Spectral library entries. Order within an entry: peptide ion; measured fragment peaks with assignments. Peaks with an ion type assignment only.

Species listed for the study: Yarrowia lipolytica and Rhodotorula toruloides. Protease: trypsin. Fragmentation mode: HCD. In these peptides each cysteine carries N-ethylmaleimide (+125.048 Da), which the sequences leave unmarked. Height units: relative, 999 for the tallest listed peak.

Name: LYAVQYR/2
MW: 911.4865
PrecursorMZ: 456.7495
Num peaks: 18
136.075 341 immonium Y
143.117 17 int AV-CO
158.092 14 y1-NH3
171.112 10 int AV
175.119 55 y1
228.134 18 int VQ
235.108 16 int YA
249.160 452 a2
277.155 133 b2
299.170 14 int AVQ
321.156 18 y2-NH3
338.183 33 y2
348.193 43 b3
449.217 22 y3-NH3
466.241 105 y3
565.310 161 y4
636.347 999 y5
799.409 290 y6
Confidence: secure

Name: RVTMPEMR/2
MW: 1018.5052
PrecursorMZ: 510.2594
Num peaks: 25
112.087 33 immonium R-NH3
157.108 52 y1-H2O
158.092 76 y1-NH3
175.118 245 y1
209.092 27 int PE-H2O
227.102 31 int PE
256.177 30 b2
289.132 103 y2-NH3
306.159 996 y2
460.268 33 a4
471.237 28 b4-NH3
488.257 222 b4
501.261 79 parent-H2O++
501.746 630 parent-NH3++
515.231 67 y4-NH3
532.255 79 y4
663.298 27 y5
686.364 191 a6
696.357 40 b6-H2O
697.335 112 b6-NH3
714.359 999 b6
764.342 153 y6
817.405 66 a7
845.396 151 b7
863.409 225 y7
Confidence: secure

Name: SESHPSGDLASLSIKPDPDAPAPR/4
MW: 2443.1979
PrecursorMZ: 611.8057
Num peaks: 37
110.071 106 immonium H
173.128 443 int SL-CO
175.118 293 y1
201.123 240 int SL
213.087 66 int PD
220.633 372 y4++
229.118 123 int DL
272.170 162 y2
341.183 78 int KPD
362.193 101 y7++
440.261 999 y4
441.175 122 b4
446.695 96 b9-H2O++
455.696 91 b9++
491.212 82 b10++
525.730 88 b11-H2O++
532.280 292 y10++
588.829 69 y11++
632.337 631 y12++
688.882 361 y13++
723.381 558 y7
732.395 535 y14++
758.911 77 y15-H2O++
767.911 138 y15++
795.397 271 b16-NH3++
797.307 595 b8
861.419 127 b17++
882.393 84 a9
910.390 573 b9
935.458 887 y9
967.455 252 b19++
981.428 354 b10
1002.976 134 b20++
1050.450 397 b11-H2O
1063.550 87 y10
1068.460 200 b11
1250.552 69 b13-H2O
Confidence: secure

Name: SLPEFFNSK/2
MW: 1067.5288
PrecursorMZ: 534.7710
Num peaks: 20
120.080 12 immonium F
129.101 12 y1-H2O
173.127 294 a2
199.107 52 int PE-CO
201.122 66 b2
227.102 83 int PE
234.144 13 y2
348.187 22 y3
374.170 17 int PEF
425.708 32 y7-H2O++
426.203 10 y7-NH3++
434.713 999 y7++
495.256 32 y4
635.286 11 int PEFFN
642.324 161 y5
722.310 11 int PEFFNS
771.366 112 y6
850.412 11 y7-H2O
851.394 11 y7-NH3
868.418 397 y7
Confidence: secure